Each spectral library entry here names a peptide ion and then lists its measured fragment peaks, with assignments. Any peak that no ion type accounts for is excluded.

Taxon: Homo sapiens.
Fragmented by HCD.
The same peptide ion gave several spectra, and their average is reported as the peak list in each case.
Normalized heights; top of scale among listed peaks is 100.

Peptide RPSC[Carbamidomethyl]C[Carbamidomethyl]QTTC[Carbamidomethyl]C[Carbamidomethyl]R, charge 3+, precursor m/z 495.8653
101.0712	7	imm Q
133.0434	39	imm C(cam)
175.1194	15	y1
185.0926	9	internal-PS
242.1113	4	b4-H2O++
248.0709	8	internal-SC[Carbamidomethyl]
248.0939	4	y3++
254.1619	54	b2
298.6186	4	y4++
318.1242	13	y2-NH3
321.0692	4	internal-C[Carbamidomethyl]C[Carbamidomethyl]
323.1834	4	b3-H2O
331.1322	10	b5++
335.1508	18	y2
341.1947	16	b3
395.1596	7	b6++
445.6869	9	b7++
473.2309	20	a4
489.8624	3	precursor-H2O+++
501.2256	58	b4
596.2300	100	y4
633.2624	19	a5
661.2565	43	b5
697.2772	70	y5
761.3184	4	a6
772.2908	7	b6-NH3
789.3148	20	b6
807.3273	4	y6-H2O
808.3123	15	y6-NH3
825.3406	10	y6
Confidence: 0.99

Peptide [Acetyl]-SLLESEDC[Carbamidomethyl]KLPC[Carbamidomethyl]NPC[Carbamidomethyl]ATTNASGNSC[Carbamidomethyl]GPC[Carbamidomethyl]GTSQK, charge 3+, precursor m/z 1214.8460
129.1025	11	y1-H2O
130.0866	9	y1-NH3
133.0434	13	imm C(cam)
147.1128	13	y1
215.1397	97	a2
225.1239	13	b2-H2O
230.0959	10	internal-PC[Carbamidomethyl]-CO
243.1345	98	b2
258.0913	47	internal-PC[Carbamidomethyl]
315.1118	12	internal-C[Carbamidomethyl]GP
329.1284	27	internal-PC[Carbamidomethyl]A
356.2188	31	b3
362.2046	56	y3
372.1353	53	internal-PC[Carbamidomethyl]N
404.1608	10	internal-DC[Carbamidomethyl]K
443.2500	14	internal-LLES
463.2517	11	y4
485.2622	33	b4
520.2743	55	y5
645.2662	13	internal-PC[Carbamidomethyl]ATTN
680.3031	27	y6
777.3592	70	y7
816.3602	13	b7
834.3797	100	y8
976.3952	13	b8
994.4124	46	y9
1027.9200	43	y20++
1028.4255	60	y20++ isotope
1081.4431	55	y10
1195.4764	13	y11
1199.5616	47	b10-H2O
1217.5760	94	b10
1252.5105	36	y12
1339.5359	48	y13
Confidence: 0.99